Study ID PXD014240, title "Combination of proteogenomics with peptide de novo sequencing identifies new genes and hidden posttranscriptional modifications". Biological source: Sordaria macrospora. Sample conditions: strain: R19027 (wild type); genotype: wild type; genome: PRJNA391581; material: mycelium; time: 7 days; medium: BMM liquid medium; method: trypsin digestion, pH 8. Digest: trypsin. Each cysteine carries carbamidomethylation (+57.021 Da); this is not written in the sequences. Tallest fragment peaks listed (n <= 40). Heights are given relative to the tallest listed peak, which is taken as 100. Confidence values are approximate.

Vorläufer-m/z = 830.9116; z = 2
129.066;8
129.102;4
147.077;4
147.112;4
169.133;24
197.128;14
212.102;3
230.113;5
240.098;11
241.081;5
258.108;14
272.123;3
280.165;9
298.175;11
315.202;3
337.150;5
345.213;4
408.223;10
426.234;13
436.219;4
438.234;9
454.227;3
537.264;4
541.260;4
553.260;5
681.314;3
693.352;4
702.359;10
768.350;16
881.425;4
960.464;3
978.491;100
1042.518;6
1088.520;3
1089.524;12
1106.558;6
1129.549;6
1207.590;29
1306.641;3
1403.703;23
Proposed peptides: {"EQPVTQPISQDYGAK": "99%"}
Modified residues: none | Formula: C72H113N19O26 | Precursor error: -1.1 ppm | Share of listed intensity explained: 90% | Backbone bonds with an ion: 10 of 14 | Protein: 40S ribosomal protein S3 (SMACR_01921, A0A8S8ZF38) | Position in protein: 219-233 | Protein's organism: Sordaria macrospora | Neutral mass: 1659.809 Da | Peptide ends: one end was not made by the enzyme | Order taken from the database: E1-Q2, P3-V4, Y12-A14
Matched peaks:
129.066;8 = int GA
129.102;4 = y1-H2O
147.077;4 = n/a
147.112;4 = y1
169.133;24 = int PV-CO
197.128;14 = int PV
212.102;3 = n/a
230.113;5 = a2
240.098;11 = b2-H2O
241.081;5 = b2-NH3
258.108;14 = b2
272.123;3 = n/a
280.165;9 = int PVT-H2O
298.175;11 = int PVT
315.202;3 = n/a
337.150;5 = b3-H2O
345.213;4 = n/a
408.223;10 = n/a
426.234;13 = a4
436.219;4 = b4-H2O
438.234;9 = y4
454.227;3 = b4
537.264;4 = b5-H2O
541.260;4 = int PISQD
553.260;5 = y5
681.314;3 = y6
693.352;4 = y13-H2O^2
702.359;10 = y13^2
768.350;16 = y7
881.425;4 = y8
960.464;3 = y9-H2O
978.491;100 = y9
1042.518;6 = n/a
1088.520;3 = y10-H2O
1089.524;12 = y10-NH3
1106.558;6 = y10
1129.549;6 = n/a
1207.590;29 = y11
1306.641;3 = n/a
1403.703;23 = y13